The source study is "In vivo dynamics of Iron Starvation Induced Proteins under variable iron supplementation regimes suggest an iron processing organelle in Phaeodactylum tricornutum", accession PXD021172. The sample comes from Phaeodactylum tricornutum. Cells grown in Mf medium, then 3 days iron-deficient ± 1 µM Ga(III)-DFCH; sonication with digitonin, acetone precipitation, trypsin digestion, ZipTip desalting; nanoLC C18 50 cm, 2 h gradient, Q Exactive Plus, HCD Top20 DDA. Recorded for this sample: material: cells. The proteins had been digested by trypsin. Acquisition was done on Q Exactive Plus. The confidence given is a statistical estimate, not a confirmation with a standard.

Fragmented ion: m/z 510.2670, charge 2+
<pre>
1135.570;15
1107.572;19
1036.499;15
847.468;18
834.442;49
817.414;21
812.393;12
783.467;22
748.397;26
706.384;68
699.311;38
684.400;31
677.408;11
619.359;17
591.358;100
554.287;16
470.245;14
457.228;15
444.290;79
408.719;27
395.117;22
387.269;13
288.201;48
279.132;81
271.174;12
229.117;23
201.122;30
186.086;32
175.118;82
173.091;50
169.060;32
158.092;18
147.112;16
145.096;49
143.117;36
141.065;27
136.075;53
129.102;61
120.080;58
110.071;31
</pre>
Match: ANQDFGVLR (confident)
PTMs: none
Monoisotopic mass: 1018.5196 Da
Error: -0.1 ppm
Backbone bonds with an ion: 7 of 8
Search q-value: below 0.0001
Protein match: Pirin (PTTT1_LOCUS9913, A0A8J9T0R1)
Location: 56-64
Observed mass: 1018.519 Da
Annotated peaks:
- 175.118: y1
- 288.201: y2
- 387.269: y3
- 444.290: y4
- 591.358: y5
- 706.384: y6
- 834.442: y7
- 186.086: b2
- 271.174: y2-NH3
- 817.414: y7-NH3
- 408.719: y7-H2O^2
- 169.060: b2-NH3
- 158.092: a2
- 120.080: F immonium